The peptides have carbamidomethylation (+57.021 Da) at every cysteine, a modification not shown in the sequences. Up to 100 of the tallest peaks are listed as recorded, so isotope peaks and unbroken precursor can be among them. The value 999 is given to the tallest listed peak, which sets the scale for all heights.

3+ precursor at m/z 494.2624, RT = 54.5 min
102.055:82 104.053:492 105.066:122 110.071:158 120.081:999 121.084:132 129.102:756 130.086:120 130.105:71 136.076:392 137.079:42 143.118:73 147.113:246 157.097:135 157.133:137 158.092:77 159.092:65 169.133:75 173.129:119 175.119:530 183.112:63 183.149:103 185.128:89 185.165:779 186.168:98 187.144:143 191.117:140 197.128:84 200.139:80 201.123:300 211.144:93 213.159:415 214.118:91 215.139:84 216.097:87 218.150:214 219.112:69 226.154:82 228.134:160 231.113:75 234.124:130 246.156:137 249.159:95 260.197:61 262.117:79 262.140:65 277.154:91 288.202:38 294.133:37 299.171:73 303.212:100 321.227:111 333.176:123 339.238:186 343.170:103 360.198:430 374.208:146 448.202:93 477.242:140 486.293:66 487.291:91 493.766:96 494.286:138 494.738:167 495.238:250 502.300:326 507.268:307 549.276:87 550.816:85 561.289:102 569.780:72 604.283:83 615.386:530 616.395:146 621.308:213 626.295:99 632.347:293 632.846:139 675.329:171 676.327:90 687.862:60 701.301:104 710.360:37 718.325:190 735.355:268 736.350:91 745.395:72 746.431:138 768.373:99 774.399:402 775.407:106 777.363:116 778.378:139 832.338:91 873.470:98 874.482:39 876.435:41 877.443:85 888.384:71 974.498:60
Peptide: KPIYLMNNFNAR
Certainty: 99%
Competing matches: n/a
Molecular formula: C67H105N19O17S; Monoisotopic mass: 1479.7657 Da; Precursor mass error: -0.2 ppm; Bond coverage: 10 of 11; Protein match: Keratin, type I cytoskeletal 39 (KRT39, Q6A163); Position in protein: 68-79; Neutral mass: 1479.765 Da; Order not shown by the fragments: K1-P2
Ions assigned: 104.053: imm. M; 105.066: b(2)-17^2; 120.081: imm. F; 121.084: imm. F+i; 136.076: imm. Y; 137.079: imm. Y+i; 158.092: y(1)-17; 175.119: y(1); 226.154: b(2); 246.156: y(2); 321.227: b(3)-18; 339.238: b(3); 343.170: y(3)-17; 360.198: y(3); 374.208: int PIY; 487.291: int PIYL; 502.300: b(4); 507.268: y(4); 561.289: b(9)^2; 604.283: y(5)-17; 615.386: b(5); 616.395: b(5)+i; 621.308: y(5); 718.325: y(6)-17; 735.355: y(6); 746.431: b(6); 974.498: b(8)

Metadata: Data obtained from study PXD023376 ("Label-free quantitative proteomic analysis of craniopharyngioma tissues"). The biological material was derived from Homo sapiens. Recorded for this sample: material: tumor tissue; clinical group: adamantinomatous craniopharyngioma. The digestion used trypsin. Mass spectrometer Q Exactive Plus, fragmentation HCD.